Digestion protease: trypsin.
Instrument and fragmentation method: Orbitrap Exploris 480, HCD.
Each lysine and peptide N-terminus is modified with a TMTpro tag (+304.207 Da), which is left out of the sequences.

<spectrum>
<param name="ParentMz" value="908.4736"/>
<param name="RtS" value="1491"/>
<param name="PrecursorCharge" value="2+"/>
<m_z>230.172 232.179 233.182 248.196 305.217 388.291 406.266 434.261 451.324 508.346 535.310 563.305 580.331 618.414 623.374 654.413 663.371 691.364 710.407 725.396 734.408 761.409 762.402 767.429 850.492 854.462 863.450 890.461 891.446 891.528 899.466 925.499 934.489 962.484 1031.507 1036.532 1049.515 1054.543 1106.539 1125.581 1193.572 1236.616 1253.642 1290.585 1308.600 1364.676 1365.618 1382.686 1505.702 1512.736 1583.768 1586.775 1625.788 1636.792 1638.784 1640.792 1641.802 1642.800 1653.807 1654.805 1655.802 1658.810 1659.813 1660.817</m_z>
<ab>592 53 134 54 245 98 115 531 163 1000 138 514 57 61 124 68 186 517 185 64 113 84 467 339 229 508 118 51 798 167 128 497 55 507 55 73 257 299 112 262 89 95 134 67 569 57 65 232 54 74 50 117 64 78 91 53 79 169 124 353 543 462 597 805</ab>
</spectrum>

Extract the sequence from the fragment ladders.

The precursor, m/z 908.4736 with charge state 2+, has neutral mass 1814.933 Da.

For the y series, read from the C-terminus and start from water plus a proton (19.018):
y1 451.324: +432.306 = K(+304.21)
y2 508.346: +57.022 = G
y3 623.374: +115.028 = D
y4 710.407: +87.033 = S
y5 767.429: +57.022 = G
y6 854.462: +87.033 = S
y7 925.499: +71.037 = A
y8 1054.543: +129.044 = E
y9 1125.581: +71.038 = A
y10 1253.642: +128.061 = Q
y11 1382.686: +129.044 = E
Between the last y ion and the whole peptide (MH+): 433.25 = E with the terminal +304.21

b series, N-terminal end first, starting from the mass of a proton (1.007):
b1 434.261: +433.254 = E with the terminal +304.21
b2 563.305: +129.044 = E
b3 691.364: +128.059 = Q
b4 762.402: +71.038 = A
b5 891.446: +129.044 = E
b6 962.484: +71.038 = A
b7 1049.515: +87.031 = S
b8 1106.539: +57.024 = G
b9 1193.572: +87.033 = S
b10 1308.600: +115.028 = D
b11 1365.618: +57.018 = G
Delta (MH+ - H2O - last b): 432.31 = K(+304.21)

The matched sequence, EEQAEASGSDGK, has a theoretical mass of 1814.914 Da.

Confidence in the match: 99%
Matched peaks: y1 (451.324), y2 (508.346), y3 (623.374), y4 (710.407), y5 (767.429), y6 (854.462), y7 (925.499), y8 (1054.543), y9 (1125.581), y10 (1253.642), y11 (1382.686), b1 (434.261), b2 (563.305), b3 (691.364), b4 (762.402), b5 (891.446), b6 (962.484), b7 (1049.515), b8 (1106.539), b9 (1193.572), b10 (1308.600), b11 (1365.618), y8-H2O (1036.532), y10-NH3 (1236.616), y11-H2O (1364.676), b7-H2O (1031.507), b10-H2O (1290.585), a1 (406.266), a2 (535.310), a3 (663.371), a4 (734.408), a5 (863.450), a6 (934.489), p-H2O++ (899.466), cleaved tag (305.217)